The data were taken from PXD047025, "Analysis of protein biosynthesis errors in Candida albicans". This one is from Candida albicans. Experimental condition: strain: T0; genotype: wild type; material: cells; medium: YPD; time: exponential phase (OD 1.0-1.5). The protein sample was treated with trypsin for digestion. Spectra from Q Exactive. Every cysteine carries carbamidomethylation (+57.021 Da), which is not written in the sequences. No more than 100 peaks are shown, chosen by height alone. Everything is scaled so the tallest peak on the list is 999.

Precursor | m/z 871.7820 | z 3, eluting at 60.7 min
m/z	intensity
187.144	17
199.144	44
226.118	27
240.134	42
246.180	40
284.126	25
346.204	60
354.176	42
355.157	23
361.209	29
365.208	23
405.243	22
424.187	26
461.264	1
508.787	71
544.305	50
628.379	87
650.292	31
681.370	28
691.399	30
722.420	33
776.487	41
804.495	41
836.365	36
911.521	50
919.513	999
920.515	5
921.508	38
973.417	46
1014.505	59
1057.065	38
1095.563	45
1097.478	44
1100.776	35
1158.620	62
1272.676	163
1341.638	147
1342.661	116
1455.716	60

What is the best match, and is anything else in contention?
RAHIVNLDPAANPTEYEFTIDVK
Confidence: 99%

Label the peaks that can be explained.
mz,ion
240.134,int(PAA)
246.180,y2
284.126,int(DPA)
346.204,b6++
354.176,int(PAAN)
361.209,y3
365.208,b3
461.264,b4-NH3
508.787,b9++
544.305,b10++
691.399,b6
722.420,y6
776.487,a7
804.495,b7
919.513,b8
920.515,b8 isotope
1014.505,y8
1158.620,b11
1272.676,b12
1341.638,y11
1455.716,y12

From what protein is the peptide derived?
GPN-loop GTPase 3 (CAALFM_C406790WA, Q5A0W6), residues 33 to 55.

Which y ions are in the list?
y2, y3, y6, y8, y11 and y12.

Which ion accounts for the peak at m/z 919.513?
The signal at m/z 919.513 is annotated b8: the first 8 residues (RAHIVNLD), charge 1+.